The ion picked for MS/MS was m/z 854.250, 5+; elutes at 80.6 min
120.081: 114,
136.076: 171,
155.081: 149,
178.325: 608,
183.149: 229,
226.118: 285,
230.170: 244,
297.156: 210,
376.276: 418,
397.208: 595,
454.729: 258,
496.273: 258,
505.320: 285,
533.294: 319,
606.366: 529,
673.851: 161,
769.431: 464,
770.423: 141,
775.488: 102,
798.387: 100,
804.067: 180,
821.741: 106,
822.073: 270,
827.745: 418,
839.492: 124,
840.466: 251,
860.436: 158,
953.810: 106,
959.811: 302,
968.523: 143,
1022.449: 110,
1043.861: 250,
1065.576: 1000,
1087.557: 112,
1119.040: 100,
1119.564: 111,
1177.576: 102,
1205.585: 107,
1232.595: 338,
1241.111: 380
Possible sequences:
- QDLPK[TMT6plex]DC[Carbamidomethyl]FIIYQGHHGDVGAPIADVILPGAAYTEK[TMT6plex] (90%)
Chemical formula: C188[13C]8H302N46[15N]2O56S; Monoisotopic mass: 4266.2189 Da; Source protein: NADH-ubiquinone oxidoreductase 75 kDa subunit, mitochondrial (NDUFS1, P28331); Residues: 558-592; Organism: Homo sapiens
Annotated peaks:
mz,ion
376.276,y1
505.320,y2
606.366,y3
769.431,y4
840.466,y5
968.523,y7
1065.576,y8
533.294,y8 2+
673.851,b9 2+
1205.585,b19 2+
804.067,b19 3+
1241.111,b20 2+
827.745,b20 3+
959.811,b24 3+
1119.040,b17-NH3 2+
1232.595,b20-NH3 2+
155.081,PG internal
226.118,GAP internal
297.156,PGAA internal
397.208,PIAD internal
496.273,PIADV internal
120.081,imm. F
136.076,imm. Y
230.170,whole tag

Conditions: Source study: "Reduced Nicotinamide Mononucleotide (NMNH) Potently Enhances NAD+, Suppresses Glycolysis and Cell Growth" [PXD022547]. Species sampled: Homo sapiens. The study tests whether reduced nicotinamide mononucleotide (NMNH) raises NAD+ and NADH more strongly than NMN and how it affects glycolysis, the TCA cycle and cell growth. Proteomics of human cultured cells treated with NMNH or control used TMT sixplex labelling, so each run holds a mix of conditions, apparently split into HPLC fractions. Sample details: material: cultured cells. Peptides were produced with trypsin as the protease. Fragmentation by HCD; spectra measured on Orbitrap Fusion Lumos.